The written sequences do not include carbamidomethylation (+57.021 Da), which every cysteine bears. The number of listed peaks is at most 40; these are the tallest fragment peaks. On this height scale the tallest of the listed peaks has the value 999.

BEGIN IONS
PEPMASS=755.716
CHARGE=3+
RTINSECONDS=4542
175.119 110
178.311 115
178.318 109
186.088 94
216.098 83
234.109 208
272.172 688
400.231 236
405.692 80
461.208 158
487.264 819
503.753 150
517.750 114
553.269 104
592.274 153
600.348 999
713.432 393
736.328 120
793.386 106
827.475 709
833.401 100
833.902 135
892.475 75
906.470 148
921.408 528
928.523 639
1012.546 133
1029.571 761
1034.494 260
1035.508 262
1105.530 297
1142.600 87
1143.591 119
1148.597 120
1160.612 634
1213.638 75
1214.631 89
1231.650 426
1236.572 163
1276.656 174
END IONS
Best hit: ANKYDGSGQIAMTTNLLSQPR
Confidence: firm, 99%
Mods: none
Chemical formula: C95H157N29O33S
Calculated mass: 2264.1219 Da
Bonds covered: 15 of 20
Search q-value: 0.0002
Protein match: Low-density lipoprotein receptor-related protein 2 (LRP2, P98164)
Position in protein: 2618-2638
Species: Homo sapiens
Precursor neutral mass: 2264.126 Da
Order taken from the database: A1-N2, K3-D5, G6-S7, G8-Q9
Peak assignments:
- 175.119: y1
- 272.172: y2
- 400.231: y3
- 487.264: y4
- 600.348: y5
- 713.432: y6
- 827.475: y7
- 928.523: y8
- 1029.571: y9
- 1160.612: y10
- 1231.650: y11
- 186.088: b2
- 592.274: b5
- 736.328: b7
- 921.408: b9
- 461.208: b9++
- 1034.494: b10
- 517.750: b10++
- 1105.530: b11
- 553.269: b11++
- 1236.572: b12
- 833.401: b16++
- 1012.546: y9-NH3
- 1142.600: y10-H2O
- 1143.591: y10-NH3
- 1213.638: y11-H2O
- 1214.631: y11-NH3
- 216.098: internal-TN
- 833.902: b16++ isotope

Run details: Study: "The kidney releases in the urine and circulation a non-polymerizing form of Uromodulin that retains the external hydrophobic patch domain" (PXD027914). The origin of the sample is Homo sapiens. Conditions of this sample: method: Orbitrap Fusion Lumos, trypsin digest, EThcD. Protein cleavage by trypsin. Fragmentation type: HCD.